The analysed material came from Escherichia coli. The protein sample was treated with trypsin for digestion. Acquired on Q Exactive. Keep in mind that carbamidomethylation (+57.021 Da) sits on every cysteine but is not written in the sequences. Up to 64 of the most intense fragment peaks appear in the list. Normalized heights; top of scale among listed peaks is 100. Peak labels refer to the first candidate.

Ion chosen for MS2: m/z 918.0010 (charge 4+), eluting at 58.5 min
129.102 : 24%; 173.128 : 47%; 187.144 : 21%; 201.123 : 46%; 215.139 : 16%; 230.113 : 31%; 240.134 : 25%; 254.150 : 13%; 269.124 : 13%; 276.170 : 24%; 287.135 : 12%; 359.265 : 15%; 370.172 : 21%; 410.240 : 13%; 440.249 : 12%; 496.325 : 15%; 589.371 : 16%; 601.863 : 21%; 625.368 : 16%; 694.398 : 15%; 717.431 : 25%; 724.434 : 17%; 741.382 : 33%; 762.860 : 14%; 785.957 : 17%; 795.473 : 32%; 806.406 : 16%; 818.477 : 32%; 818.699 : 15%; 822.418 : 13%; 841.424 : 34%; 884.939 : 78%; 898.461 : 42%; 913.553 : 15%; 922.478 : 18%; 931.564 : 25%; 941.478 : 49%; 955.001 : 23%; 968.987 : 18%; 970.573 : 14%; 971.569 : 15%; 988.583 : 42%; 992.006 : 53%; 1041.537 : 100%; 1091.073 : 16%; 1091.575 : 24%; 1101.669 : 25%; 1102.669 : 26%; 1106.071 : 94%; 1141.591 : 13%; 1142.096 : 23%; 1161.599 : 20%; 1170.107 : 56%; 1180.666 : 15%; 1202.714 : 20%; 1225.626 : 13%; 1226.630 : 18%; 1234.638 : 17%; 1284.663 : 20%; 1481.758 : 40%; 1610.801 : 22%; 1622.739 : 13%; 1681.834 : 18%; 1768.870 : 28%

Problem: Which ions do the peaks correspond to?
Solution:
mz,ion
359.265,y3 +LVK
496.325,y4 +H
625.368,y5 +E
724.434,y6 +V
795.473,y7 +A
1180.666,y10 +EQK
1481.758,y13 +GED
741.382,y13²⁺
1610.801,y14 +E
1681.834,y15 +A
841.424,y15²⁺
1768.870,y16 +S
884.939,y16²⁺
941.478,y17²⁺ +I
992.006,y18²⁺ +T
1041.537,y19²⁺ +V
1091.073,y20²⁺ +V
1141.591,y21²⁺ +T
1170.107,y22²⁺ +G
1284.663,y24²⁺ +TQ
201.123,b2 +SL
589.371,b5 +FKL
717.431,b6 +Q
818.477,b7 +T
931.564,b8 +L
988.583,b9 +G
1101.669,b10 +L
1202.714,b11 +T
601.863,b11²⁺
694.398,b13²⁺ +QG
129.102,y1-H2O
1161.599,y22-NH3²⁺
1225.626,y23-NH3²⁺
913.553,b8-H2O
970.573,b9-H2O
173.128,a2
187.144,int TL-CO
215.139,int TL
230.113,int QT
269.124,int TQG-H2O
276.170,int FK
287.135,int TQG
971.569,b9-H2O+i
1091.575,y20²⁺+i
1102.669,b10+i
1142.096,y21²⁺+i

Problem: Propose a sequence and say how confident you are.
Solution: SLFKLQTLGLTQGTVVTISAEGEDEQKAVEHLVK
Estimated confidence: confident

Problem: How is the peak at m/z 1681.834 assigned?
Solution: That's y15 at m/z 1681.834, in other words the last 15 residues (AEGEDEQKAVEHLVK), charge 1+.

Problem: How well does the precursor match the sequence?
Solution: The calculated m/z equals 917.9991; accordingly, the error equals +2.1 ppm.

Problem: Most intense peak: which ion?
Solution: The signal at m/z 1041.537 corresponds to y19²⁺, namely the last 19 residues (VTISAEGEDEQKAVEHLVK), charge 2+.